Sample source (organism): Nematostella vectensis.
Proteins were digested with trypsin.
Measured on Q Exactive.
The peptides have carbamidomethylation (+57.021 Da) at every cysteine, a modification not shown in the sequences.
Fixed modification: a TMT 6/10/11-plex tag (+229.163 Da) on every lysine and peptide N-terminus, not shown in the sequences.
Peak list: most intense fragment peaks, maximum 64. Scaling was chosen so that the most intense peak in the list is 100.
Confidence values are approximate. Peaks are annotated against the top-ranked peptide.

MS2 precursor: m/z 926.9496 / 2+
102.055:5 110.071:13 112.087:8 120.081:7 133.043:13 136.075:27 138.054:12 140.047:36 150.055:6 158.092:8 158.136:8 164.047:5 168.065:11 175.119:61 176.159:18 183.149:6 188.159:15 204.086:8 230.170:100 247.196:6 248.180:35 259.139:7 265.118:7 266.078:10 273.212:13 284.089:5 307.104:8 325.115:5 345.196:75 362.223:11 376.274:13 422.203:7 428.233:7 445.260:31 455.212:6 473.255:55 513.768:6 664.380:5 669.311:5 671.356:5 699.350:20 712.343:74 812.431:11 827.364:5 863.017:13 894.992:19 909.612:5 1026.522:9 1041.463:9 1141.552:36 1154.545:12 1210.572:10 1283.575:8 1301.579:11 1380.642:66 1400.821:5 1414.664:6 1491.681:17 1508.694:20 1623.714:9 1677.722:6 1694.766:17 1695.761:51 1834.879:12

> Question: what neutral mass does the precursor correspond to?
1851.885 Da, obtained as 2 × (m/z − 1.00728).

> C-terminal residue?
Residue: arginine (R).

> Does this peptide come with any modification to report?
No, there is none to report.

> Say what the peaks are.
102.055 (immonium E) | 112.087 (immonium R-NH3) | 133.043 (immonium C(cam)) | 136.075 (immonium Y) | 158.092 (y1-NH3) | 175.119 (y1) | 230.170 (whole tag) | 259.139 (y2-NH3) | 265.118 (internal YT) | 345.196 (b1) | 422.203 (y3-NH3) | 445.260 (a2) | 455.212 (y7-NH3++) | 473.255 (b2) | 671.356 (a4) | 699.350 (b4) | 712.343 (y5) | 812.431 (b5) | 827.364 (y6) | 1026.522 (b7) | 1041.463 (y8) | 1141.552 (b8) | 1154.545 (y9) | 1283.575 (y10) | 1301.579 (b9) | 1380.642 (y11) | 1414.664 (b10) | 1491.681 (y12-NH3) | 1508.694 (y12)

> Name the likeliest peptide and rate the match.
DQPELDVDCLYTR
How sure: 99%

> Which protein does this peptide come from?
Geranylgeranyl transferase type-2 subunit alpha (NEMVEDRAFT_v1g214007, A7SL75), residues 215 to 227.